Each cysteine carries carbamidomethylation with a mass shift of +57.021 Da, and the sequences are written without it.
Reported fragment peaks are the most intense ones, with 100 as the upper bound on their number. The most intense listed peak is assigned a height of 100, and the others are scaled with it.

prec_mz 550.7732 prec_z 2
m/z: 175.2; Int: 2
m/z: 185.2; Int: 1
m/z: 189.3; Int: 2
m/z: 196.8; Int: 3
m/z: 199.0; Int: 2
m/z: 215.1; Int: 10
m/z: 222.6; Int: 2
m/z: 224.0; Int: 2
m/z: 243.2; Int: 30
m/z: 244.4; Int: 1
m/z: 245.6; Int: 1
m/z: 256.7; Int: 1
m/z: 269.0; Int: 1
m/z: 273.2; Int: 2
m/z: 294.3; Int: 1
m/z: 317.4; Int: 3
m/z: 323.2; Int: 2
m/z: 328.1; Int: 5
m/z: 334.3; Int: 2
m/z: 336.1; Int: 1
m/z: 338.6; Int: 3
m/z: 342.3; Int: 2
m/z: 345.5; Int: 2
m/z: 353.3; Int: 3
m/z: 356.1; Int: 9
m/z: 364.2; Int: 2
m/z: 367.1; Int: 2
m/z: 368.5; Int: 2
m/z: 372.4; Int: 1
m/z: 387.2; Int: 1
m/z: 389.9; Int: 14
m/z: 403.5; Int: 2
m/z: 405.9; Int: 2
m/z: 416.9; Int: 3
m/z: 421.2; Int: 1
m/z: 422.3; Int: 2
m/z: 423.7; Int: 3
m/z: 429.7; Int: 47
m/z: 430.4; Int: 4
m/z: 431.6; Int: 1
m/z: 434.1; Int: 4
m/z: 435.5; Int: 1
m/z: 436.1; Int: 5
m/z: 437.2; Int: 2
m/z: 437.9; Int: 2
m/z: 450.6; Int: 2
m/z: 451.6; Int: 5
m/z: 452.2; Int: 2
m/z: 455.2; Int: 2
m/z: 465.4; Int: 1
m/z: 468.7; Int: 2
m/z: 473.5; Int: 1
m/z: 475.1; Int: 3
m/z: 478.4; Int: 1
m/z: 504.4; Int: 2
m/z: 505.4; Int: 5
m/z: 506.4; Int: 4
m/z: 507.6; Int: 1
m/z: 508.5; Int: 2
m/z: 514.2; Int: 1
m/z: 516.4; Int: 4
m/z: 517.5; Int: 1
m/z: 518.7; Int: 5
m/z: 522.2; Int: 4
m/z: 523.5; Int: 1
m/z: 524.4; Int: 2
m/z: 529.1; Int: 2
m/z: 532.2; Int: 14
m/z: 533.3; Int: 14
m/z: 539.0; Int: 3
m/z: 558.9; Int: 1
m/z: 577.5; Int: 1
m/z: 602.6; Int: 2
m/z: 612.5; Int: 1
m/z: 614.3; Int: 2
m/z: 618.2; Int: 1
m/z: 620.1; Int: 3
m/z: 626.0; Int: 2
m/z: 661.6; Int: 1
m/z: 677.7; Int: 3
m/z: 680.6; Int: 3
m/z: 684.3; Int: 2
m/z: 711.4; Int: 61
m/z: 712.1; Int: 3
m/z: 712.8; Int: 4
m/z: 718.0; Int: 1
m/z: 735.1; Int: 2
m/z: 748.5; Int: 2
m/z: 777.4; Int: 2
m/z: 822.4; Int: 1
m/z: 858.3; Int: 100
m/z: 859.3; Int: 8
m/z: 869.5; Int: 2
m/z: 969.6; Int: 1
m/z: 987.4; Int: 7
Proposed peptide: IEFPFEYR
Certainty: 99%
Modified residues: none
Monoisotopic mass: 1099.5338 Da
Residues the ladder does not order: P4-Y7
Fragment annotation: 175.2 [y1], 215.1 [a2], 243.2 [b2], 356.1 [y5++], 389.9 [b3], 429.7 [y6++], 711.4 [y5], 858.3 [y6], 859.3 [y6 M+1], 987.4 [y7]

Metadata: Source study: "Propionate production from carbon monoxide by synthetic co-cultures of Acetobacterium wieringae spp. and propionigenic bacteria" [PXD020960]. The study covers Acetobacterium wieringae and Anaerotignum neopropionicum DSM 3847. Recorded for this sample: strain: Acetobacterium wieringae strain JM + Anaerotignum neopropionicum DSM 3847; material: cell pellet; treatment: carbon monoxide with 20 mM acetate; medium: basal medium with 1 mM formate, 0.1 g/L yeast extract, 20 mM acetate, CO/N2/CO2 (50:30:20) headspace; time: day 4; extract: SDS lysate, in-gel trypsin digest; fraction: gel slice 1. Digestion of the proteins employed trypsin. The measurements used LTQ Orbitrap as the mass spectrometer and CID for fragmentation. Fragment tolerance: 0.5 m/z.